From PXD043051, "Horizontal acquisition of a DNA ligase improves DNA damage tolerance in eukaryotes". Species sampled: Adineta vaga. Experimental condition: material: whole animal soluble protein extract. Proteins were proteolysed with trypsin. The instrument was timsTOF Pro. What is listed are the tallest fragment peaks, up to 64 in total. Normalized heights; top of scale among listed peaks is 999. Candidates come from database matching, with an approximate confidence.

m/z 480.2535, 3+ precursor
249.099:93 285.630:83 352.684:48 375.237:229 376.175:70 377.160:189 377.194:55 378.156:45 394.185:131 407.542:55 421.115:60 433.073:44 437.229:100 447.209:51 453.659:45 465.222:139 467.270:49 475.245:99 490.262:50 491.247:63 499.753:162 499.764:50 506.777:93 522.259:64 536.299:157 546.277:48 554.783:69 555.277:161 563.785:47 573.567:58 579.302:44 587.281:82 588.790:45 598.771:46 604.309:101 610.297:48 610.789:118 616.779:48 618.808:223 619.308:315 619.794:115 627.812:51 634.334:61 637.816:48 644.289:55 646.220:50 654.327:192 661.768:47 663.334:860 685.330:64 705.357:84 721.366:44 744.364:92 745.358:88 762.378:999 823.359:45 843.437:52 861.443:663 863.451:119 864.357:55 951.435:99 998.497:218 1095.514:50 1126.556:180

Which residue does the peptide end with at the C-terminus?
Arginine [R].

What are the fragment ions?
375.24 [y3] | 490.26 [y4] | 604.31 [y5] | 705.36 [y6] | 762.38 [y7] | 861.44 [y8] | 998.50 [y9] | 499.75 [y9^2] | 1126.56 [y10] | 563.79 [y10^2] | 627.81 [y11^2] | 663.33 [y12^2] | 475.25 [b9^2] | 587.28 [y5-17] | 744.36 [y7-18] | 745.36 [y7-17] | 843.44 [y8-18] | 491.25 [y9-17^2] | 554.78 [y10-18^2] | 555.28 [y10-17^2] | 618.81 [y11-18^2] | 619.31 [y11-17^2] | 654.33 [y12-18^2] | 394.19 [internal QQH] | 465.22 [internal AQQH]

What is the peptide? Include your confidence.
#1 LAQQHVGTNDSLR	0.99

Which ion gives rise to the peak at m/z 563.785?
The annotation at m/z 563.785 is y10^2, which stands for the last 10 residues (QHVGTNDSLR), charge 2+.

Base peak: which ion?
mz=762.378; ion=y7; description=the last 7 residues (GTNDSLR), charge 1+

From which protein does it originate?
Protein transport protein Sec31A (XAT740_LOCUS51358, A0A816D1M8, Adineta ricciae), residues 642 to 654 (other genes whose proteins hold it: 1).